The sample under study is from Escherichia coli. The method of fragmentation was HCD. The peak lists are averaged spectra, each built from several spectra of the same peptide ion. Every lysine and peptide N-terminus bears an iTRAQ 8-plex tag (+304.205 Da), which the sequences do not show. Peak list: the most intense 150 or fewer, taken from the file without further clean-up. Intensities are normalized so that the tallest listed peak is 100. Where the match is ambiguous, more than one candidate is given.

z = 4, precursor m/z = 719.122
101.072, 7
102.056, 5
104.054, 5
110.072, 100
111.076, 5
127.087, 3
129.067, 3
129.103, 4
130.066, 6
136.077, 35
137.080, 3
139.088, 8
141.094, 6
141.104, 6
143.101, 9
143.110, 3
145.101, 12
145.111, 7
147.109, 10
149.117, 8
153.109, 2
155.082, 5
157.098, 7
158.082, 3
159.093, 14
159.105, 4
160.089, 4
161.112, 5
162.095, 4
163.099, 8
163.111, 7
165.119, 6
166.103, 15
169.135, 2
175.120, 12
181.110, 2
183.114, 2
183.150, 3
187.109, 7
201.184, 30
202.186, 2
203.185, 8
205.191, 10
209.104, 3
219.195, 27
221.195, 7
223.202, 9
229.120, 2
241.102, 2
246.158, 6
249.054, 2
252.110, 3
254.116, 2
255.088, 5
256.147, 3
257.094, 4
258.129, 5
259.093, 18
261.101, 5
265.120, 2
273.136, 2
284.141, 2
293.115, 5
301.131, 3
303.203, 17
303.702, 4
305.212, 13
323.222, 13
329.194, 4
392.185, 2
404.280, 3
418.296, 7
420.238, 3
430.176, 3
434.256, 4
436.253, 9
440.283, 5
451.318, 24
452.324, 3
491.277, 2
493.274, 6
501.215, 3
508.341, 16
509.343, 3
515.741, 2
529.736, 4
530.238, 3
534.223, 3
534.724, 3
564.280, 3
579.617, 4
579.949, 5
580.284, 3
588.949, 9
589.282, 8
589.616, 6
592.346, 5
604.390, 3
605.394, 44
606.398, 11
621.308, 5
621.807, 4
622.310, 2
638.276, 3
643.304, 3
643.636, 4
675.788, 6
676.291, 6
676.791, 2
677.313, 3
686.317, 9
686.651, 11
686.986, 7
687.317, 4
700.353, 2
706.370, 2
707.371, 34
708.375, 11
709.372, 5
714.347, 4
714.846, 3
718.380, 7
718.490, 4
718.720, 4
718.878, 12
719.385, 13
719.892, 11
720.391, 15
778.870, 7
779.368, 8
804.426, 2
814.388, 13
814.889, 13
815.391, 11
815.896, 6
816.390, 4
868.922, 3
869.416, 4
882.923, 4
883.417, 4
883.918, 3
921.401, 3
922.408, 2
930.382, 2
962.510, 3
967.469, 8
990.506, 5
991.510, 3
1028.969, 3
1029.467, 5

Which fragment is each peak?
451.318 y1, 508.341 y2, 605.394 y3, 303.203 y3++, 436.253 b1, 493.274 b2, 592.346 b3, 707.371 b4, 804.426 b5, 990.506 b6, 564.280 b7++, 621.308 b8++, 714.347 b9++, 778.870 b10++, 814.388 b11++, 882.923 b12++, 588.949 b12+++, 643.304 b13+++, 1028.969 b14++, 686.317 b14+++, 246.158 y2-NH3++, 962.510 a6, 127.087 int(PG-CO), 129.103 int(GV-CO), 155.082 int(PG), 157.098 int(GV), 181.110 int(AH-CO), 209.104 int(AH), 229.120 int(EV), 252.110 int(HN), 256.147 int(PW-CO), 265.120 int(YE-CO), 273.136 int(NW-CO), 284.141 int(PW), 293.115 int(YE), 301.131 int(NW), 392.185 int(YEV), 430.176 int(NWE), 501.215 int(NWEA), 102.056 imm(E), 104.054 imm(M), 110.072 imm(H), 136.077 imm(Y), 159.093 imm(W), 305.212 intact tag, 111.076 imm(H) 13C, 137.080 imm(Y) 13C, 303.702 y3++ 13C, 452.324 y1 13C, 509.343 y2 13C, 589.282 b12+++ 13C, 589.616 b12+++ 13C2, 606.398 y3 13C, 621.807 b8++ 13C, 622.310 b8++ 13C2, 643.636 b13+++ 13C, 686.651 b14+++ 13C, 686.986 b14+++ 13C2, 687.317 b14+++ 13C3, 708.375 b4 13C, 709.372 b4 13C2, 714.846 b9++ 13C, 779.368 b10++ 13C, 814.889 b11++ 13C, 815.391 b11++ 13C2, 815.896 b11++ 13C3, 883.417 b12++ 13C, 883.918 b12++ 13C2, 991.510 b6 13C, 1029.467 b14++ 13C

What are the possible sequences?
MGVDPWHNWEAHYEVLPGK 0.99